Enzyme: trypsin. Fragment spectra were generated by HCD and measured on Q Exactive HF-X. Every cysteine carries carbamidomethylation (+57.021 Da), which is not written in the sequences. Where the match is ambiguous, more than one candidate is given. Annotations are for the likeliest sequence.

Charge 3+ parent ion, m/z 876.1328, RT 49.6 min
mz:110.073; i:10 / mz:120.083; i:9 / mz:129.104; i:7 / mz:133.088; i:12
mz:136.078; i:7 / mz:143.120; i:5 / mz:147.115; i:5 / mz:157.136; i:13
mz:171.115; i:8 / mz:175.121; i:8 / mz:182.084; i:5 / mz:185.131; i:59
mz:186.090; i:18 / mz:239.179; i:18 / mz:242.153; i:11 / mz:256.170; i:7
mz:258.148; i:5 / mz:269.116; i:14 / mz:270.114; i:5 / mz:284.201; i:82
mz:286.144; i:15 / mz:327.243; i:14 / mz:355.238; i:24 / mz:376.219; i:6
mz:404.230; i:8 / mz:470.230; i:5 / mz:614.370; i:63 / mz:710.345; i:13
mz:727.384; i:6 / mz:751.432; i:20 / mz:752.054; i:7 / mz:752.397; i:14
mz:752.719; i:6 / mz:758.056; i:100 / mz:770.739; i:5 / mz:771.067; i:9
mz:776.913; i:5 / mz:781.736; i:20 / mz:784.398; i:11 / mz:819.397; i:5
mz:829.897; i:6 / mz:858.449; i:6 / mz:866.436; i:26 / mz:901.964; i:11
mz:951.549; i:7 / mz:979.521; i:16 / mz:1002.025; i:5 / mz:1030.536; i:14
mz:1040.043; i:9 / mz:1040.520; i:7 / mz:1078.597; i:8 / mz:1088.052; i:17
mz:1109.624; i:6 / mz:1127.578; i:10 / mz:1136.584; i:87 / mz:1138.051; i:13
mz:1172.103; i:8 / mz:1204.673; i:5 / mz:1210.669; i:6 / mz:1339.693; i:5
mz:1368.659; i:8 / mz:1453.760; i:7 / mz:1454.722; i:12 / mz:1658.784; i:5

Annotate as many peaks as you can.
mz,ion
175.12,y1 +R
404.23,y3 +TQ
614.37,y5 +PI
751.43,y6 +H
376.22,y6^2
951.55,y8 +SL
1109.62,y10 +SA
1210.67,y11 +T
1453.76,y13 +NE
727.38,y13^2
776.91,y14^2 +V
858.45,y15^2 +Y
901.96,y16^2 +S
1002.03,y18^2 +SI
1030.54,y19^2 +G
1088.05,y20^2 +N[Deamidated]
1136.58,y21^2 +P
1172.10,y22^2 +A
781.74,y22^3
185.13,b2 +LA
284.20,b3 +V
355.24,b4 +A
1127.58,y21-H2O^2
157.14,a2
327.24,a4
143.12,internal AV-CO
171.12,internal AV
242.15,internal AVA
258.15,internal GSI
270.11,internal PN[Deamidated]G
470.23,internal PN[Deamidated]GSI
110.07,immonium H
136.08,immonium Y

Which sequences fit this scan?
LAVAPN[Deamidated]GSISYVNETSASLHPITQR (confidence 99%)